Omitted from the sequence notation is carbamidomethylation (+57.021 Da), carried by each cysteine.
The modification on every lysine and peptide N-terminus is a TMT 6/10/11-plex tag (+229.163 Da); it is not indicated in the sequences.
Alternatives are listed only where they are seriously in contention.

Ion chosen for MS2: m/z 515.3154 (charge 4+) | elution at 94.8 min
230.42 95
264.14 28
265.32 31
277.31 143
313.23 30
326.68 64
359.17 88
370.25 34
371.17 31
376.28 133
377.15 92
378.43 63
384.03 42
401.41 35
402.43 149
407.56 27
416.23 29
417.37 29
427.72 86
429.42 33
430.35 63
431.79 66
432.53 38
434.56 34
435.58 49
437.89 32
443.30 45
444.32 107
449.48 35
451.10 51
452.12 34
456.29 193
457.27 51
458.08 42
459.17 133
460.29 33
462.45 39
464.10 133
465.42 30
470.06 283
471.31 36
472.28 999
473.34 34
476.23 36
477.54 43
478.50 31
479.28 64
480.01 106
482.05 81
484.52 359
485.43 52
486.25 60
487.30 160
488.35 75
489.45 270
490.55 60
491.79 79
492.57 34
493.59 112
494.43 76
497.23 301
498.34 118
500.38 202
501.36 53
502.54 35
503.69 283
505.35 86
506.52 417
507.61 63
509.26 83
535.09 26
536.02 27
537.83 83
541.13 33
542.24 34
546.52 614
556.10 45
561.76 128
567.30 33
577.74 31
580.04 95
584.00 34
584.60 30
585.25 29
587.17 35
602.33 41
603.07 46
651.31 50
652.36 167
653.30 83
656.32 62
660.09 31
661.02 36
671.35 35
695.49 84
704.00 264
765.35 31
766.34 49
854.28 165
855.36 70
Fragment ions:
m/z 359.17: y1-NH3
m/z 376.28: y1
m/z 402.43: y6³⁺
m/z 427.72: b6²⁺
m/z 456.29: b2
m/z 457.27: b2+i
m/z 484.52: b7²⁺
m/z 487.30: y2-H2O
m/z 489.45: y4²⁺
m/z 505.35: y2
m/z 546.52: y5²⁺
m/z 652.36: b4
m/z 653.30: b4+i
m/z 704.00: y8²⁺
m/z 854.28: b6
m/z 855.36: b6+i
Best match: LIPVSDINDKEK - 0.99
Modifications: only the fixed ones
Formula: C84[13C]12H163N18[15N]3O27
Monoisotopic mass: 2057.2341 Da
Precursor error: -0.8 ppm
Source protein: Amidophosphoribosyltransferase (PPAT, Q06203)

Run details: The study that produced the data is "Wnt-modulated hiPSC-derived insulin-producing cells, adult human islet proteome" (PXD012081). Source organism: Homo sapiens. Conditions of this sample: run type: fraction series; material: hiPSC-derived pancreatic endocrine cells and adult pancreatic islets (mixed in TMT pool); extract: basic pH reversed-phase peptide fraction. Proteins were subjected to digestion with trypsin. Precursors were fragmented using CID; instrument: Orbitrap Fusion. Fragment masses are of low resolution, good to about 0.5 m/z.